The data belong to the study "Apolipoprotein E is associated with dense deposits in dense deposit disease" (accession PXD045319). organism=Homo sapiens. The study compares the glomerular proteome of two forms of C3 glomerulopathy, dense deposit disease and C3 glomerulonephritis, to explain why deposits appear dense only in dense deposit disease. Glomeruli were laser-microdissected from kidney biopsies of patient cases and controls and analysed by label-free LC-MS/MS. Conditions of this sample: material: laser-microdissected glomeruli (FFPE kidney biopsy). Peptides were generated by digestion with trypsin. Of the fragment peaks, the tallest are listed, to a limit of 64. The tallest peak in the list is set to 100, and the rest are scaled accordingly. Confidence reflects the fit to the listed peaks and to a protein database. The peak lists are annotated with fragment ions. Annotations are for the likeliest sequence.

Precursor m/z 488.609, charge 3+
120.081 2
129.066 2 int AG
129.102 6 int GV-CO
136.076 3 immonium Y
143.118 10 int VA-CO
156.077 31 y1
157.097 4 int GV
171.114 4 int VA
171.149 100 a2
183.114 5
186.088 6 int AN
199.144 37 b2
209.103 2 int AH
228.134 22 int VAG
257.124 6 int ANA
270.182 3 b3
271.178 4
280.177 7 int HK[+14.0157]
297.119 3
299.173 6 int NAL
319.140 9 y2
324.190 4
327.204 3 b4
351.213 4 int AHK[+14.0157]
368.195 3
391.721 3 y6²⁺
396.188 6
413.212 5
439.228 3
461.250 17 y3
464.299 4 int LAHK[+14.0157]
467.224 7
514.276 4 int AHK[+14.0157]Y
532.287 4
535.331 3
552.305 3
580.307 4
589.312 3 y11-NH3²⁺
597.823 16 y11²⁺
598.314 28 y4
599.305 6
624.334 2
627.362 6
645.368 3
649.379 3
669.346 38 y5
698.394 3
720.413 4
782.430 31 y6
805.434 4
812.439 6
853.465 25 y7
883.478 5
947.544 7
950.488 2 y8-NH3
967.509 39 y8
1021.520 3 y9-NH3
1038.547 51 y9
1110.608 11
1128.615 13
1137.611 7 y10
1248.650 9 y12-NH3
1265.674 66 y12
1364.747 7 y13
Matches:
1) VVAGVANALAHK[+14.0157]YH | high, 90%
Modified residues: methylation on K12
Explained intensity: 83%
Neutral mass: 1462.805 Da